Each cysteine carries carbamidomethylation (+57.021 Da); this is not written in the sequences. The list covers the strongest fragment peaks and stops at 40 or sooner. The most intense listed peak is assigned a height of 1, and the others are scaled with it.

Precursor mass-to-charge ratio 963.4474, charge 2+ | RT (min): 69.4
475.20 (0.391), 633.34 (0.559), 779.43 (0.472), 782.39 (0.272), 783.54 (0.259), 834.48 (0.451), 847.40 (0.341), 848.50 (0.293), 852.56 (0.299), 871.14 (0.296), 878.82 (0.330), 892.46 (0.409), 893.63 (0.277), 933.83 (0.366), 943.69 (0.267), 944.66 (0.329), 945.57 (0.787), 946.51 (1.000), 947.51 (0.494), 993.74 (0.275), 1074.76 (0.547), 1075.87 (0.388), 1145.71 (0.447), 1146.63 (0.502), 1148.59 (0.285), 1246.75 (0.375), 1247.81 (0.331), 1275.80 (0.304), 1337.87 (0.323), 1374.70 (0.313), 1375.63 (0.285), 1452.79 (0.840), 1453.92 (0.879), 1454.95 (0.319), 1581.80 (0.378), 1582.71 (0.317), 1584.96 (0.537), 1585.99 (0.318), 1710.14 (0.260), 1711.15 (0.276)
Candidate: AVACDYTALNTLADENGK (90%)
Modifications: only the fixed ones | Elemental formula: C80H128N22O31S | Matched intensity: 26% | Cleavages seen: 6 of 17 | Protein: Uncharacterized protein (MXAN_5162, Q1D208) | Location: 164-181 | Neutral mass: 1924.880 Da | Peptide ends: one end was not made by the enzyme | Order taken from the database: A1-V2, A3-Y6, L9-N10, T11-L12, A13-K18
Peak identities: 633.34 y6 | 847.40 y8 | 1074.76 y10 | 1145.71 y11 | 1246.75 y12 | 878.82 y16^2 | 852.56 b8 | 943.69 y9-H2O | 834.48 b8-H2O | 1075.87 y10 13C | 1247.81 y12 13C

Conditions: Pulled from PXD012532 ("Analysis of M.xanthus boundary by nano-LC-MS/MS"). The sample is from Myxococcus xanthus DK 1622. The sample: strain: DK1622; material: colony cells from interaction zone; medium: CTT agar (1.5%); pairing: wild type with wild type (non-boundary); genotype: wild type. The digesting enzyme was trypsin. Spectra from LTQ Orbitrap Velos, fragmentation method CID. Fragments were measured at unit resolution, so match them within 0.5 m/z.